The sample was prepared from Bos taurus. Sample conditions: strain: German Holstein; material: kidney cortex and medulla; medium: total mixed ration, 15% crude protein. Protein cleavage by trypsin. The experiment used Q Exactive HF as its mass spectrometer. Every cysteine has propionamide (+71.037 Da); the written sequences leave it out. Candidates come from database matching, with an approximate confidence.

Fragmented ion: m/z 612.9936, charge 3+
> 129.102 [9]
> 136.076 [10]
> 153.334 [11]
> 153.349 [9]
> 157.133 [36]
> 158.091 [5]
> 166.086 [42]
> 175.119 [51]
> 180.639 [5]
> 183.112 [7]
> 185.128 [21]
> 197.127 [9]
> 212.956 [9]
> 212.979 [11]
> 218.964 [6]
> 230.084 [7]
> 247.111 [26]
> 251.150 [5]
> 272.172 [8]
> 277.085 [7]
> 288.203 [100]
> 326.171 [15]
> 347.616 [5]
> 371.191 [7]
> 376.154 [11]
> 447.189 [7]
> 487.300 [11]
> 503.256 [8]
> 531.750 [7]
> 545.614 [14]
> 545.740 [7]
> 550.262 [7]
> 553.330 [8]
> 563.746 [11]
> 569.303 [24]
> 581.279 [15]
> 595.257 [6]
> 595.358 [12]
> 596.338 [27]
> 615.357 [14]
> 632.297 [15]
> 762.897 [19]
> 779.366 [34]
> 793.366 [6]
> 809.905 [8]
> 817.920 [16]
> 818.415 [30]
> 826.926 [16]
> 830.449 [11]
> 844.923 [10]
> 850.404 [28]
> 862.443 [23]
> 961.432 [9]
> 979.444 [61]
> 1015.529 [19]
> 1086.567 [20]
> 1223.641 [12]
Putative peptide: LAQSTLHAGQSQQQALR (prob. 0.99)
Modified residues: none
Calculated monoisotopic mass: 1835.9602 Da
Precursor error: -0.7 ppm
Backbone bonds with an ion: 10 of 16
Neutral mass: 1835.959 Da
Identified fragments: 157.133 [a2] | 158.091 [y1-NH3] | 175.119 [y1] | 185.128 [b2] | 251.150 [LH internal] | 288.203 [y2] | 487.300 [y4] | 596.338 [b6-H2O] | 615.357 [y5] | 762.897 [y14++] | 817.920 [y15-H2O++] | 818.415 [y15-NH3++] | 826.926 [y15++] | 830.449 [y7] | 862.443 [y16++] | 1015.529 [y9] | 1086.567 [y10]
Likely co-fragmented peptide: VM[+15.9949]EAFEQAER, 2+, precursor 613.28. Ions: 247.111 [b2] | 376.154 [b3] | 447.189 [b4] | 503.256 [y4] | 632.297 [y5] | 779.366 [y6] | 850.404 [y7] | 979.444 [y8]